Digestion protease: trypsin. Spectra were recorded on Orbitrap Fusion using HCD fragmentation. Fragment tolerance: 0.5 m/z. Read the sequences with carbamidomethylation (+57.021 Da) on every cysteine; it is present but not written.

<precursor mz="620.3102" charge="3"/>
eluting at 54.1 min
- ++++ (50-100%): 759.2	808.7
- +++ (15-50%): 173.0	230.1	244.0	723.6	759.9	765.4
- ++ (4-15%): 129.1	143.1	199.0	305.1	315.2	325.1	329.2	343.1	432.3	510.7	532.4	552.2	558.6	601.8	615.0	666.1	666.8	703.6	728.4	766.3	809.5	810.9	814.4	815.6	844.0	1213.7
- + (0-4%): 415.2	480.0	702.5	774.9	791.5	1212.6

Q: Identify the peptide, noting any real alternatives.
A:
#1 DGAVADEVERDGIGAVSAK [99%]

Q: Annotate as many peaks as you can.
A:
* 305.1 = y3+
* 532.4 = y6+
* 702.5 = y8+
* 601.8 = y12++
* 666.1 = y13++
* 723.6 = y14++
* 759.2 = y15++
* 808.7 = y16++
* 844.0 = y17++
* 173.0 = b2+
* 244.0 = b3+
* 343.1 = b4+
* 728.4 = b15++
* 129.1 = y1-H2O+
* 315.2 = a4+

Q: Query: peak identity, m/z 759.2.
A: m/z 759.2 = y15++; the last 15 residues (ADEVERDGIGAVSAK), charge 2+.